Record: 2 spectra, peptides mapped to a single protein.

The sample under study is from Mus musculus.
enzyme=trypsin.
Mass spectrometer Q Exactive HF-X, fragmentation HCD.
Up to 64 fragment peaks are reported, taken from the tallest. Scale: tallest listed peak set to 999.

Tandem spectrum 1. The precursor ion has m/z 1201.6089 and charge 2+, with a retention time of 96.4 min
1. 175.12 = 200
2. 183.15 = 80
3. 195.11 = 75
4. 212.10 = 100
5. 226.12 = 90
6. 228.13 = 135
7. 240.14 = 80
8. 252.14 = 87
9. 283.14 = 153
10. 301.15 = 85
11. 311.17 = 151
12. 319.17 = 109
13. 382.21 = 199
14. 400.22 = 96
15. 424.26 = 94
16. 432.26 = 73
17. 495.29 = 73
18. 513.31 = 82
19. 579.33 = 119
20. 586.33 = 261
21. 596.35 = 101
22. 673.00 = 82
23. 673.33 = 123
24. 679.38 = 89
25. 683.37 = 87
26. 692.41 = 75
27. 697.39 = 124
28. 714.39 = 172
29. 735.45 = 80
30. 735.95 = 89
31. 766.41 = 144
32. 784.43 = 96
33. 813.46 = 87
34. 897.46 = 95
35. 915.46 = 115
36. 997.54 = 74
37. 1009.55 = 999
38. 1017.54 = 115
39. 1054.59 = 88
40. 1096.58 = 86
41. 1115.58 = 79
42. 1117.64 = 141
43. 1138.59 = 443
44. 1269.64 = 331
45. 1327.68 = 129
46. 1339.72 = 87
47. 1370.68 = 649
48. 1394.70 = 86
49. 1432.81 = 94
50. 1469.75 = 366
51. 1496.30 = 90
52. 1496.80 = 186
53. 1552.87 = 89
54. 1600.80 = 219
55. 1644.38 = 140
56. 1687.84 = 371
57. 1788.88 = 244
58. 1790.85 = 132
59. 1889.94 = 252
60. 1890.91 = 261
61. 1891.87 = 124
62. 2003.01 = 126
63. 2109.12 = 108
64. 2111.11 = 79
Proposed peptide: AAASVLTTSMVTMEPGYLFLGSR
Confidence: 99%
Runners-up: none found
Fragment assignments:
175.12,y1
319.17,y3
432.26,y4
579.33,y5
692.41,y6
1009.55,y9
1138.59,y10
1269.64,y11
1370.68,y12
1469.75,y13
1600.80,y14
1687.84,y15
1788.88,y16
1889.94,y17
2003.01,y18
301.15,b4
400.22,b5
513.31,b6
283.14,b4-H2O
382.21,b5-H2O
495.29,b6-H2O
596.35,b7-H2O
697.39,b8-H2O
784.43,b9-H2O
915.46,b10-H2O
1115.58,b12-H2O

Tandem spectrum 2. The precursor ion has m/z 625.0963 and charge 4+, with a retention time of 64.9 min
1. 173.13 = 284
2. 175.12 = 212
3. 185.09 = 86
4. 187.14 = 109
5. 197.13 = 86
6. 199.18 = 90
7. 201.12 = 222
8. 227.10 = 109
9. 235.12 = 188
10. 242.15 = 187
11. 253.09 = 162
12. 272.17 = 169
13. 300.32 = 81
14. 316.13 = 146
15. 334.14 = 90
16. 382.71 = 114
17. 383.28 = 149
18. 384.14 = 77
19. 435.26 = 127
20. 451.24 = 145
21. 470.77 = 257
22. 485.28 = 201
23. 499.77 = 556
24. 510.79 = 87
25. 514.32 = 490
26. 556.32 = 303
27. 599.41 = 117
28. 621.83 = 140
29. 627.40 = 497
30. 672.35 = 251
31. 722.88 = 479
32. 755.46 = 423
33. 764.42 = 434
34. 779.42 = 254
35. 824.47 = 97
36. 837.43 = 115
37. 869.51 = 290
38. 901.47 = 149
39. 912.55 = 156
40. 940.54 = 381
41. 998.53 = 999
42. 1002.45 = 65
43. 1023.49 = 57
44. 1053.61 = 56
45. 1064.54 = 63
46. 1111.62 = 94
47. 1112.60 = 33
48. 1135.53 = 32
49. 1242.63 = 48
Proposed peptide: RLLMLQNALTTMLPHHAGLNPR
Confidence: 99%
Runners-up: none found
Fragment assignments:
175.12,y1
272.17,y2
556.32,y5
764.42,y7
382.71,y7 2+
901.47,y8
451.24,y8 2+
998.53,y9
499.77,y9 2+
1111.62,y10
621.83,y11 2+
672.35,y12 2+
722.88,y13 2+
779.42,y14 2+
383.28,b3
514.32,b4
627.40,b5
755.46,b6
869.51,b7
435.26,b7 2+
940.54,b8
470.77,b8 2+
235.12,internal PH
242.15,internal LQ
316.13,internal TTM-H2O
334.14,internal TTM

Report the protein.
Cleavage and polyadenylation specificity factor subunit 1 (Cpsf1, Q9EPU4).

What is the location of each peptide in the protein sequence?
AAASVLTTSMVTMEPGYLFLGSR (365-387), RLLMLQNALTTMLPHHAGLNPR (1356-1377).

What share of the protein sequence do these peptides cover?
The peptides include 45 of the 1441 residues of the protein (3%).